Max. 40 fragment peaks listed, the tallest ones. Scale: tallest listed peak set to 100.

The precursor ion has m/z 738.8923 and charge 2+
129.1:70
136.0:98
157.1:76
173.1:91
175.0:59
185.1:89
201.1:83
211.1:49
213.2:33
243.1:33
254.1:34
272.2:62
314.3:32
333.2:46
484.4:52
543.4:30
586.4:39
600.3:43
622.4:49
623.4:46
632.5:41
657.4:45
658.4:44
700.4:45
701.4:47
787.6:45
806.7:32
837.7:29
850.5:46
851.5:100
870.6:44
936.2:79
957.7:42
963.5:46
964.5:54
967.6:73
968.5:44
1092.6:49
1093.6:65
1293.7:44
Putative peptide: ALSIELLDTGMWK (0.99)
Molecular formula: C67H109N15O20S
Calculated monoisotopic mass: 1475.7694 Da
Mass error: +0.4 ppm
Share of listed intensity explained: 28%
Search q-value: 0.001
From protein: NACHT and WD repeat domain-containing protein 2 (Nwd2, Q6P5U7)
Protein positions: 1209-1221
Organism: Mus musculus
Order taken from the database: A1-L2, L7-D8, T9-M11, W12-K13
Assignments: y2 (333.2), y5 (622.4), y7 (850.5), y8 (963.5), y9 (1092.6), b2 (185.1), b3 (272.2), y1-H2O (129.1), b3-H2O (254.1), b8-H2O (837.7), a2 (157.1)

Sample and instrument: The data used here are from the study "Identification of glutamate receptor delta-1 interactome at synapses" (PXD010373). The sample under study is from Mus musculus. The study maps proteins that bind the glutamate receptor delta-1 (GluD1) at developing synapses, to explain how it organises inhibitory synapses. GluD1 was immunoprecipitated from synaptic membrane fractions of postnatal day 15 mouse brains in three independent replicates, each compared with a control pull-down using total rabbit IgG. Sample details: strain: Swiss; material: brain synaptic membrane fraction; time: postnatal day 15; extract: immunoprecipitation, on-bead tryptic digest. The digestion used trypsin. Spectra were acquired by HCD fragmentation; the instrument was Orbitrap Fusion Lumos. Fragment tolerance: 0.5 m/z.